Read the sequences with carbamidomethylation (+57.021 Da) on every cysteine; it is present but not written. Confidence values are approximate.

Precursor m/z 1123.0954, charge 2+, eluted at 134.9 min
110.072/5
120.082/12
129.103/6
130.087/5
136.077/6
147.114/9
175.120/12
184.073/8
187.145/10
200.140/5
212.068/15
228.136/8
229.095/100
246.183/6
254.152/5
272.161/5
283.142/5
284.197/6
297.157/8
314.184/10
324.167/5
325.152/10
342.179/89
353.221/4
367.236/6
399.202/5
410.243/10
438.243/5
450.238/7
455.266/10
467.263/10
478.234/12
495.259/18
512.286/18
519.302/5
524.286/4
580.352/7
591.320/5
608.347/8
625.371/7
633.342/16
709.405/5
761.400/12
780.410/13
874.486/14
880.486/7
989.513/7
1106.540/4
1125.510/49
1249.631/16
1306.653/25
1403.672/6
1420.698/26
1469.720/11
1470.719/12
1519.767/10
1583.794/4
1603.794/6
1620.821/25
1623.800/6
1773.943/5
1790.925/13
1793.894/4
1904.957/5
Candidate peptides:
1) NNLLGITVNGPYDLQNCIVK [very strong]
Elemental formula: C98H161N27O31S | Intensity explained: 67% | Bonds covered: 16 of 19 | Taxon: Candida albicans | Stretches of unproven order: P11-Y12, C17-I18
Peak annotations: y1-H2O 129.103, y1-NH3 130.087, Imm-Y 136.077, y1 147.114, internal NL-CO 200.140, b2-NH3 212.068, internal NL 228.136, b2 229.095, y2 246.183, internal GIT-H2O 254.152, internal GIT 272.161, internal LLG 284.197, a3 314.184, b3-H2O 324.167, b3-NH3 325.152, b3 342.179, b4 455.266, b5-NH3 495.259, b5 512.286, y4 519.302, b6-NH3 608.347, b6 625.371, y5 633.342, y6 761.400, y7 874.486, y8 989.513, y10 1249.631, y11 1306.653, y12-NH3 1403.672, y12 1420.698, y13 1519.767, y14-NH3 1603.794, y14 1620.821, y16 1790.925

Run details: The sample was obtained from Candida albicans. Experimental condition: material: isolated mitochondria; extract: FASP trypsin digest. The sample was digested using trypsin. The instrument was LTQ Orbitrap Elite, and the fragmentation method was HCD.